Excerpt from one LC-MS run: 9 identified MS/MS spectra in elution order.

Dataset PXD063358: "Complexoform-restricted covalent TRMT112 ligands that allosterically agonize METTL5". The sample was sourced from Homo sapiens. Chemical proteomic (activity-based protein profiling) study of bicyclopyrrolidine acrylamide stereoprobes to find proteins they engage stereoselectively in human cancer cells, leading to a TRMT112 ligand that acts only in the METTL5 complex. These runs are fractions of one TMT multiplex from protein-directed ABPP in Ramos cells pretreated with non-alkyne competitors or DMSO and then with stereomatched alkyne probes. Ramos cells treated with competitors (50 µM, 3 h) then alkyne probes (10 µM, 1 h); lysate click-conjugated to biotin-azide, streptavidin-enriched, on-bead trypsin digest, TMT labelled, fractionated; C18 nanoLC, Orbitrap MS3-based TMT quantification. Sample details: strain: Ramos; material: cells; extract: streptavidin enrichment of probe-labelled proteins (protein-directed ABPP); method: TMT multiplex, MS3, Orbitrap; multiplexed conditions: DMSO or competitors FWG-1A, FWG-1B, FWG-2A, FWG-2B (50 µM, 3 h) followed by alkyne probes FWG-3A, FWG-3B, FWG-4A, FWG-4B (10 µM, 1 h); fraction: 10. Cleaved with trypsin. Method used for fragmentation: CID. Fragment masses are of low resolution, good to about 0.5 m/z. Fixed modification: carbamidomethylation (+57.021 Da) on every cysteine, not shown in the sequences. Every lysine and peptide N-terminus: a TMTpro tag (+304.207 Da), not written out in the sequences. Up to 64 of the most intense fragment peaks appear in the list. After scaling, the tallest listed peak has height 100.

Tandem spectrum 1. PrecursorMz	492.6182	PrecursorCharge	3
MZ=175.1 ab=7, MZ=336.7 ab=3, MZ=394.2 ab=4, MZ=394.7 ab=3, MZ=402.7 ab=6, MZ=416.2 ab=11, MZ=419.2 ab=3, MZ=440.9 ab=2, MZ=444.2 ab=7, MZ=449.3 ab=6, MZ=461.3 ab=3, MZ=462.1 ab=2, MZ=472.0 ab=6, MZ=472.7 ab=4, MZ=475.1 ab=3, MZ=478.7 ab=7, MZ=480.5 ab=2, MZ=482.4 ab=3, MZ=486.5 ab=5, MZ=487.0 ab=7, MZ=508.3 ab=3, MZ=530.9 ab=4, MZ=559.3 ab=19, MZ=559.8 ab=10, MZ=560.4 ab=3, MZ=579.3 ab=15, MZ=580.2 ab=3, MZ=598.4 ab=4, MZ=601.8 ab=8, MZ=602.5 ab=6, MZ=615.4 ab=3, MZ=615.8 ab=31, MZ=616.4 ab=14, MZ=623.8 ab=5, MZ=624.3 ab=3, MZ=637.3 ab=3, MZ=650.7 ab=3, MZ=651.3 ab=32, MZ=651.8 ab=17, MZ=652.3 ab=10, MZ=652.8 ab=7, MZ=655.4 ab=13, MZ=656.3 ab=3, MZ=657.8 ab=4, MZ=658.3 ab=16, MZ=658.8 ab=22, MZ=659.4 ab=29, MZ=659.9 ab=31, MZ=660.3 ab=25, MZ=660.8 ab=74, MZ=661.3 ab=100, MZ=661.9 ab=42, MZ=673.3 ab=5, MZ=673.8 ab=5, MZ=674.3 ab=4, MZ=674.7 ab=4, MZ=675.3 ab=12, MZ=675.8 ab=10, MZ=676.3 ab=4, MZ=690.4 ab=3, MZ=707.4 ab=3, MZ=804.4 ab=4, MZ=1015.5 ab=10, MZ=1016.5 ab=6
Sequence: RPGGPQYGIAR, 0.99
PTMs: only the fixed ones | Calculated monoisotopic mass: 1474.8329 Da | Precursor error: -0.1 ppm | Backbone bonds with an ion: 9 of 10
Interpreted peaks:
m/z 175.1: y1
m/z 402.7: y7++
m/z 416.2: y4
m/z 449.3: b6++
m/z 461.3: b1
m/z 508.3: y10++
m/z 530.9: b7++
m/z 559.3: b8++
m/z 579.3: y5
m/z 580.2: y5 M+1
m/z 598.4: b3-NH3
m/z 615.4: b3
m/z 615.8: b9++
m/z 651.3: b10++
m/z 655.4: b4-NH3
m/z 656.3: b4-NH3 M+1
m/z 707.4: y6
m/z 804.4: y7
m/z 1015.5: y10
m/z 1016.5: y10 M+1

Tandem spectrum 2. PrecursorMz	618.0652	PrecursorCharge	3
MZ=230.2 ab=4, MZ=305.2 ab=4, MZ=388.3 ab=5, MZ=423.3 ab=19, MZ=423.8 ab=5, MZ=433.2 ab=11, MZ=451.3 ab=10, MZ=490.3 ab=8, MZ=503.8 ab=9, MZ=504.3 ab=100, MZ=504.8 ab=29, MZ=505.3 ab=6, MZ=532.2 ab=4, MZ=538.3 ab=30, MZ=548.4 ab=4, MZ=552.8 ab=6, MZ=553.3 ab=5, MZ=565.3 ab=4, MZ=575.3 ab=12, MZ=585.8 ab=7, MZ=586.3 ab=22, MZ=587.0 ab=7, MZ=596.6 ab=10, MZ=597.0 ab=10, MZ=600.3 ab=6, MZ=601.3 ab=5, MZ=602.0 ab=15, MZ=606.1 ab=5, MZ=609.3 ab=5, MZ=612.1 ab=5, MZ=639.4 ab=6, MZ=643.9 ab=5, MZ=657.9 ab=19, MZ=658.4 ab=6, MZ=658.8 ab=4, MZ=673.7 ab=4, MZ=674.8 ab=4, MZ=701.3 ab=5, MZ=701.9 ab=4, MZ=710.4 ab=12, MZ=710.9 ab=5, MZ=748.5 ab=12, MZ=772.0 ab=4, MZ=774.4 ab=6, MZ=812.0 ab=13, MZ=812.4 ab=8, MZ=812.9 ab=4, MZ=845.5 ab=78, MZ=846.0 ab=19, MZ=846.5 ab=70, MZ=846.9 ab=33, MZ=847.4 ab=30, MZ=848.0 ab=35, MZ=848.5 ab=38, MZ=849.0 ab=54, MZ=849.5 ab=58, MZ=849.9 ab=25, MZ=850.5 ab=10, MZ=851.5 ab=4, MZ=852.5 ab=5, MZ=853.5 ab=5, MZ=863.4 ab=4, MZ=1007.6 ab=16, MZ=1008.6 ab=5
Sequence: QAAKPPISK, 0.99
PTMs: only the fixed ones | Calculated monoisotopic mass: 1851.1764 Da | Precursor error: -1.4 ppm | Backbone bonds with an ion: 7 of 8
Interpreted peaks:
m/z 423.3: y5++
m/z 433.2: b1
m/z 451.3: y1
m/z 504.8: b4++
m/z 538.3: y2
m/z 552.8: b5++
m/z 575.3: b3
m/z 639.4: y6++
m/z 657.9: b7++
m/z 674.8: y7++
m/z 710.4: y8++
m/z 748.5: y4
m/z 845.5: y5
m/z 1007.6: b4
m/z 1008.6: b4 M+1

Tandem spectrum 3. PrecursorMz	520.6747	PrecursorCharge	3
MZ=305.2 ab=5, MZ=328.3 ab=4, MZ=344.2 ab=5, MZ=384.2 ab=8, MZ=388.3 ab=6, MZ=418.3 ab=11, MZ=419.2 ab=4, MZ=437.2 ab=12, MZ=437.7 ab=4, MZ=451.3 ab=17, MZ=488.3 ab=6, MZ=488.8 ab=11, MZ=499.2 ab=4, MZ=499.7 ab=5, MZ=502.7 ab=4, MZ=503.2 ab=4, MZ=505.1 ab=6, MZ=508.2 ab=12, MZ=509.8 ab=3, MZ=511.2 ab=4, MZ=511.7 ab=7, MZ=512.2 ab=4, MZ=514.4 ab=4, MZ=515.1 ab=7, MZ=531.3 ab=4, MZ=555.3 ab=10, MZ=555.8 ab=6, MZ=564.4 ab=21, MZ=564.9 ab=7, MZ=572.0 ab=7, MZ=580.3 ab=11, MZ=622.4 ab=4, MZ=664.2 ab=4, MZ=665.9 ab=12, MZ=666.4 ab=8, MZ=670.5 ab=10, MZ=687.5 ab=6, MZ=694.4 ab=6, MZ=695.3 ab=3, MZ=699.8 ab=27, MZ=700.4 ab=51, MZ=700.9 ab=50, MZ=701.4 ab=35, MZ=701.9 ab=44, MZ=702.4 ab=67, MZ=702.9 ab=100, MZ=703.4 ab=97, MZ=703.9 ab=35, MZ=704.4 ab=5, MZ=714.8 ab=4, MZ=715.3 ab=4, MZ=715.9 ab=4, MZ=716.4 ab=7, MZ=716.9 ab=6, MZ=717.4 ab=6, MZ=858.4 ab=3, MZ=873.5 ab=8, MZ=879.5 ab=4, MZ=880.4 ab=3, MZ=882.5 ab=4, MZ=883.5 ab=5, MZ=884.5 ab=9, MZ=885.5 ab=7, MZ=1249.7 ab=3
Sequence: ILRPPVEK, 0.90
PTMs: only the fixed ones | Calculated monoisotopic mass: 1559.0056 Da | Precursor error: -2.1 ppm | Backbone bonds with an ion: 5 of 7
Interpreted peaks:
m/z 418.3: b1
m/z 419.2: b1 M+1
m/z 437.2: y5++
m/z 451.3: y1
m/z 531.3: b2
m/z 555.3: b7++
m/z 572.0: y7++
m/z 580.3: y2
m/z 670.5: b3-NH3
m/z 687.5: b3
m/z 873.5: y5

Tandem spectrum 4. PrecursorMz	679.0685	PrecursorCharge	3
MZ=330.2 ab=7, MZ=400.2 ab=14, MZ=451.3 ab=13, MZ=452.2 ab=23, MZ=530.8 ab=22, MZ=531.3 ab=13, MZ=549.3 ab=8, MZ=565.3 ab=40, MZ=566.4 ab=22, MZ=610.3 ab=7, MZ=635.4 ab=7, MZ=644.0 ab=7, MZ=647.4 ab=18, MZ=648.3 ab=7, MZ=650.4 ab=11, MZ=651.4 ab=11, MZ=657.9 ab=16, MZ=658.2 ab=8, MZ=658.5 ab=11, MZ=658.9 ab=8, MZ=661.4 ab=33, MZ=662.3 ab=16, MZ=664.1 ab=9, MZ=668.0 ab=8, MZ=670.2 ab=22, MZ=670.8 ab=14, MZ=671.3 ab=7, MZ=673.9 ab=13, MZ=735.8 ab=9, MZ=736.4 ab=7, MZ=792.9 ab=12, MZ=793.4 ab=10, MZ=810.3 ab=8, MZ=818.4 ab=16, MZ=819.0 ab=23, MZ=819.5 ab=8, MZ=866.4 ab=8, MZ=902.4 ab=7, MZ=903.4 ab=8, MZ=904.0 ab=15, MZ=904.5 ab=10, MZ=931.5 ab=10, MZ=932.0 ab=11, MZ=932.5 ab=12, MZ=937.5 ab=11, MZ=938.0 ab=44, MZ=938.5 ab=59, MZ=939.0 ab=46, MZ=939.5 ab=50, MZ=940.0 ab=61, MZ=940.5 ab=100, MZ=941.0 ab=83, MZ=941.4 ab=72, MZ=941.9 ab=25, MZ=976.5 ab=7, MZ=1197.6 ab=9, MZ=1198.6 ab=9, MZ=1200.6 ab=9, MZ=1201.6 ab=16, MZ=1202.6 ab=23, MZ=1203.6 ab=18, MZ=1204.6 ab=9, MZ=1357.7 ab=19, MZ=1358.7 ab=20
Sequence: FLLPAENNKPQR, 0.90
PTMs: only the fixed ones | Calculated monoisotopic mass: 2034.1871 Da | Precursor error: -1.7 ppm | Backbone bonds with an ion: 6 of 11
Interpreted peaks:
m/z 400.2: y3
m/z 452.2: b1
m/z 530.8: y6++
m/z 565.3: b2
m/z 650.4: a3
m/z 735.8: y10++
m/z 792.9: y11++
m/z 819.0: b9++
m/z 931.5: b11++
m/z 1357.7: y9
m/z 1358.7: y9 M+1

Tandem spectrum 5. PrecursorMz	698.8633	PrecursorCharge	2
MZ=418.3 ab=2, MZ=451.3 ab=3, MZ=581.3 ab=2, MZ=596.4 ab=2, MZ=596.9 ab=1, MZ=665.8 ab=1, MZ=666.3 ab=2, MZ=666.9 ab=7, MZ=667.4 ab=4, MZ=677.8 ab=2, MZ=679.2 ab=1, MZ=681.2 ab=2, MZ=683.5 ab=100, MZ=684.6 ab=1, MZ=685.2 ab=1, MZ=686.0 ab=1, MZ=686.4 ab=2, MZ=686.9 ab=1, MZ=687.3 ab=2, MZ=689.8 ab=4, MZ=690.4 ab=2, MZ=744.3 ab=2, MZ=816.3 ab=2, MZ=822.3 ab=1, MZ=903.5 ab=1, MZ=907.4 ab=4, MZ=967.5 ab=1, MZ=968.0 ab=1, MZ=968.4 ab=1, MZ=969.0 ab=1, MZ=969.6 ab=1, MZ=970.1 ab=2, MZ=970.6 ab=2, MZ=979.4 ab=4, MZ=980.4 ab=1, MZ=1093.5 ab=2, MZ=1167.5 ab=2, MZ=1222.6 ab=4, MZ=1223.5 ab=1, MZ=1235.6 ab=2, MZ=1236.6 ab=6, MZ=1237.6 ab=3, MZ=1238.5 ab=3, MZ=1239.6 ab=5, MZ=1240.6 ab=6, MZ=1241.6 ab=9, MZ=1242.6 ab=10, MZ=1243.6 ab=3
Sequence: LYYYWER, 0.90
PTMs: only the fixed ones | Calculated monoisotopic mass: 1395.7148 Da | Precursor error: -2.0 ppm | Backbone bonds with an ion: 5 of 6
Interpreted peaks:
m/z 418.3: b1
m/z 689.8: prec-H2O++
m/z 744.3: b3
m/z 907.4: b4
m/z 979.4: y6
m/z 980.4: y6 M+1
m/z 1093.5: b5
m/z 1222.6: b6
m/z 1223.5: b6 M+1

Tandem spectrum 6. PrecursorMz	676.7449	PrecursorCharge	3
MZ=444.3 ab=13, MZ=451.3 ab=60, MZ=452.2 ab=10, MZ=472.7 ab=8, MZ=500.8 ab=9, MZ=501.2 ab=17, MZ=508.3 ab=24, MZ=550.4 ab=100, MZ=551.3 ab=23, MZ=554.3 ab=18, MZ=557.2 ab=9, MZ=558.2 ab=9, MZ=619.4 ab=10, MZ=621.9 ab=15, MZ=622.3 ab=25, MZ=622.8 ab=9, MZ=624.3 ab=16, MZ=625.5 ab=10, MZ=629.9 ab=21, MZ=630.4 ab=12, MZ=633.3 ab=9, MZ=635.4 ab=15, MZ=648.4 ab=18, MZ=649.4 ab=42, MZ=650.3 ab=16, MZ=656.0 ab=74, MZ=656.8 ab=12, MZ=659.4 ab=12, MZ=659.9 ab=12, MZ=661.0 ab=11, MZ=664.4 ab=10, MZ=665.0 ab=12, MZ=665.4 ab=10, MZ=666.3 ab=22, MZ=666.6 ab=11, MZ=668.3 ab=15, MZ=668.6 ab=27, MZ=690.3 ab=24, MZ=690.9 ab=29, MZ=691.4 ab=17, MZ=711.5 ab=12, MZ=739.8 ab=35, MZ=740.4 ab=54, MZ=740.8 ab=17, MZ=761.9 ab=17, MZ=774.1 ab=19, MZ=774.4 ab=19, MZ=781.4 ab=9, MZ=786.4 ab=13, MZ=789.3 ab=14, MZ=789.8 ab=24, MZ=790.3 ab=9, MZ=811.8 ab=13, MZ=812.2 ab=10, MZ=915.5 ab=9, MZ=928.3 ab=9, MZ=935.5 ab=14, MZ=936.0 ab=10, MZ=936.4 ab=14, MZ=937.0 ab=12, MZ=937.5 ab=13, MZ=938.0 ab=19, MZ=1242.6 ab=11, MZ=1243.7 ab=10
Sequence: HFGLQILEHVVK, 0.99
PTMs: only the fixed ones | Calculated monoisotopic mass: 2027.2177 Da | Precursor error: -2.4 ppm | Backbone bonds with an ion: 8 of 11
Interpreted peaks:
m/z 444.3: b5++
m/z 451.3: y1
m/z 452.2: y1 M+1
m/z 500.8: b6++
m/z 550.4: y2
m/z 551.3: y2 M+1
m/z 557.2: b7++
m/z 621.9: b8++
m/z 635.4: y8++
m/z 649.4: y3
m/z 650.3: y3 M+1
m/z 690.3: b9++
m/z 740.4: b10++
m/z 786.4: y4
m/z 915.5: y5
m/z 1242.6: b8
m/z 1243.7: b8 M+1

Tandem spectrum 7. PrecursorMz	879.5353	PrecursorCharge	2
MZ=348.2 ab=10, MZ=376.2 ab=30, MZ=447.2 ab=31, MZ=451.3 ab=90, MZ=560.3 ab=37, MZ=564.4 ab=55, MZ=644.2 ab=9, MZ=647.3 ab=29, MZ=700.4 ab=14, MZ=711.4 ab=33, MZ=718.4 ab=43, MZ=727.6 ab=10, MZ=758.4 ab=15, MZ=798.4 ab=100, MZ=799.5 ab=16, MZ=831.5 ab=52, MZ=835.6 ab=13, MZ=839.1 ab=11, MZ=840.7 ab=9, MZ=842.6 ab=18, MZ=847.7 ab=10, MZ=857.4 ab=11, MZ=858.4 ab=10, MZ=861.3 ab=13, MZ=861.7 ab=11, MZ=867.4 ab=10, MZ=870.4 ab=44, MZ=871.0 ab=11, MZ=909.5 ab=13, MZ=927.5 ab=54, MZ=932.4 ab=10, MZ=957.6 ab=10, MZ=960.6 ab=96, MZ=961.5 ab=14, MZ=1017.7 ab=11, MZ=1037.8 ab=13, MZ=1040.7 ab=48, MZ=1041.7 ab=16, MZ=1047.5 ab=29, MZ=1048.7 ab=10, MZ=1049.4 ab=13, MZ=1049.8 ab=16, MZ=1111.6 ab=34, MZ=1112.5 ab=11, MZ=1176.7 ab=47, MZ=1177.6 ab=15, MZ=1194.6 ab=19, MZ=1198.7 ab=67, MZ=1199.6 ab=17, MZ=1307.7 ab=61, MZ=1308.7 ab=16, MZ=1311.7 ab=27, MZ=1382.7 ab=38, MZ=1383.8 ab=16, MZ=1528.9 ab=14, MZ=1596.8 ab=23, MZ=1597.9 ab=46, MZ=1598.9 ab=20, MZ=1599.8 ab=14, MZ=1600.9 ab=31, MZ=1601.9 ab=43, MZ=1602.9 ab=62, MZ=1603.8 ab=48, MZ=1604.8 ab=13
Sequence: AALSALESFLK, 0.99
PTMs: only the fixed ones | Calculated monoisotopic mass: 1757.0584 Da | Precursor error: -1.3 ppm | Backbone bonds with an ion: 10 of 10
Interpreted peaks:
m/z 348.2: a1
m/z 376.2: b1
m/z 447.2: b2
m/z 451.3: y1
m/z 560.3: b3
m/z 564.4: y2
m/z 647.3: b4
m/z 700.4: b5-H2O
m/z 711.4: y3
m/z 718.4: b5
m/z 798.4: y4
m/z 799.5: y4 M+1
m/z 831.5: b6
m/z 870.4: prec-H2O++
m/z 909.5: y5-H2O
m/z 927.5: y5
m/z 960.6: b7
m/z 961.5: b7 M+1
m/z 1040.7: y6
m/z 1041.7: y6 M+1
m/z 1047.5: b8
m/z 1048.7: b8 M+1
m/z 1111.6: y7
m/z 1112.5: y7 M+1
m/z 1194.6: b9
m/z 1198.7: y8
m/z 1199.6: y8 M+1
m/z 1307.7: b10
m/z 1308.7: b10 M+1
m/z 1311.7: y9
m/z 1382.7: y10
m/z 1383.8: y10 M+1

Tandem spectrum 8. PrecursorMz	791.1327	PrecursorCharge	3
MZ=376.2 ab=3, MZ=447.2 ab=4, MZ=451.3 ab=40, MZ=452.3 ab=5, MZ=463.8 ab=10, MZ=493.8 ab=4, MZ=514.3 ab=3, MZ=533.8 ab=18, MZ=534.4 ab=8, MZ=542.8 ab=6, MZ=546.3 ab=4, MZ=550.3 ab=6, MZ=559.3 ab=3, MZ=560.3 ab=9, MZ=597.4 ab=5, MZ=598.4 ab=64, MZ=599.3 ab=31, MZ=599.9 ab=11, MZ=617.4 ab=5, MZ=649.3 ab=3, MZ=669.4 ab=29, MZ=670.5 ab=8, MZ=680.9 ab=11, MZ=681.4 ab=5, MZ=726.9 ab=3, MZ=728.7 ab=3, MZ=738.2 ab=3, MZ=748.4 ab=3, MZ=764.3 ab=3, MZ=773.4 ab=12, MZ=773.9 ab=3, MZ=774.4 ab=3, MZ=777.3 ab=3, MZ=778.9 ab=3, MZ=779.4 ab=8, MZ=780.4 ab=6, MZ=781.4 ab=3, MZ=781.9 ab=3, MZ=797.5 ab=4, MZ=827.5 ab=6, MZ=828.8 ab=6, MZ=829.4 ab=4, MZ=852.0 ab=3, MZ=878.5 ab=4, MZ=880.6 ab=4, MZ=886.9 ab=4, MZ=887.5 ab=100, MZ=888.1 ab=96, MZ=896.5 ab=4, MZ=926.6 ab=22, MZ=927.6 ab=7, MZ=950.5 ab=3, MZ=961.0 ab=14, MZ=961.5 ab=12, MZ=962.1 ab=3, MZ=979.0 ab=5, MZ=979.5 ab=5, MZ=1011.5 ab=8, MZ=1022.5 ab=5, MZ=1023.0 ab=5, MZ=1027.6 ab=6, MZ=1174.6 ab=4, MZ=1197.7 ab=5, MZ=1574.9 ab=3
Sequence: AALGPLVTGLYDVQAFK, 0.99
PTMs: only the fixed ones | Calculated monoisotopic mass: 2370.3808 Da | Precursor error: -1.9 ppm | Backbone bonds with an ion: 16 of 16
Interpreted peaks:
m/z 376.2: b1
m/z 447.2: b2
m/z 451.3: y1
m/z 452.3: y1 M+1
m/z 463.8: b7++
m/z 514.3: b8++
m/z 533.8: b9-H2O++
m/z 542.8: b9++
m/z 560.3: b3
m/z 598.4: y2
m/z 617.4: b4
m/z 669.4: y3
m/z 670.5: y3 M+1
m/z 680.9: b11++
m/z 773.4: y11++
m/z 778.9: b13-H2O++
m/z 797.5: y4
m/z 827.5: b6
m/z 829.4: y12++
m/z 852.0: b14++
m/z 887.5: b15++
m/z 896.5: y5
m/z 926.6: b7
m/z 927.6: b7 M+1
m/z 961.0: b16++
m/z 1011.5: y6
m/z 1027.6: b8
m/z 1174.6: y7
m/z 1197.7: b10
m/z 1574.9: b13

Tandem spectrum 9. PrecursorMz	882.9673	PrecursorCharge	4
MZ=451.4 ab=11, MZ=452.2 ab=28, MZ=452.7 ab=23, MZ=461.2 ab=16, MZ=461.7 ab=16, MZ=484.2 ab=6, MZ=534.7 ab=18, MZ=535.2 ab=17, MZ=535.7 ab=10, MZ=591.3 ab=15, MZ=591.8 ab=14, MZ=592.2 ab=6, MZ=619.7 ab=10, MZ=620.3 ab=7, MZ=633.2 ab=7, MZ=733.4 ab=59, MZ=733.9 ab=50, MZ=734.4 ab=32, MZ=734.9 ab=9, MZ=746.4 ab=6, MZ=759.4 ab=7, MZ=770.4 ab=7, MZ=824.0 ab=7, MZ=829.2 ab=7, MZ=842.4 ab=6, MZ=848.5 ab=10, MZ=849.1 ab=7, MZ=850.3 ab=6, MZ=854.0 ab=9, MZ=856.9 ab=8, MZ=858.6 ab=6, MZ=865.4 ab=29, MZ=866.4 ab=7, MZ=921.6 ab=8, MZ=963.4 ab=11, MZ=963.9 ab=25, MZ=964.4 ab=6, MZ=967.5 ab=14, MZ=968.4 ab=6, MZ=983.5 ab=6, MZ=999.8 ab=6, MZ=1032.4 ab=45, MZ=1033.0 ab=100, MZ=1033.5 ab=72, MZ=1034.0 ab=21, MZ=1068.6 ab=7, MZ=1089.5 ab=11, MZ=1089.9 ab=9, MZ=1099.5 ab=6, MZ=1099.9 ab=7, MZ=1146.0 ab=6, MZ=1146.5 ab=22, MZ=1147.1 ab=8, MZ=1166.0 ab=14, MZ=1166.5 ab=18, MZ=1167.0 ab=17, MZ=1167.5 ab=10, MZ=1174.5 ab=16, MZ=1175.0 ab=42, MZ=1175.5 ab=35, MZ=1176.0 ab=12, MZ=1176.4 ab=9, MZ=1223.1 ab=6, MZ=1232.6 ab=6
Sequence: SPPYTAFLGNLPYDVTEESIKEFFR, 0.90
PTMs: only the fixed ones | Calculated monoisotopic mass: 3527.8474 Da | Precursor error: -2.1 ppm | Backbone bonds with an ion: 6 of 24
Interpreted peaks:
m/z 452.2: y3-NH3
m/z 461.2: a2 or b6++
m/z 733.4: b11++
m/z 921.6: b6
m/z 1033.0: y14++
m/z 1068.6: b7
m/z 1089.5: y15++
m/z 1146.5: y16++
m/z 1175.0: y17++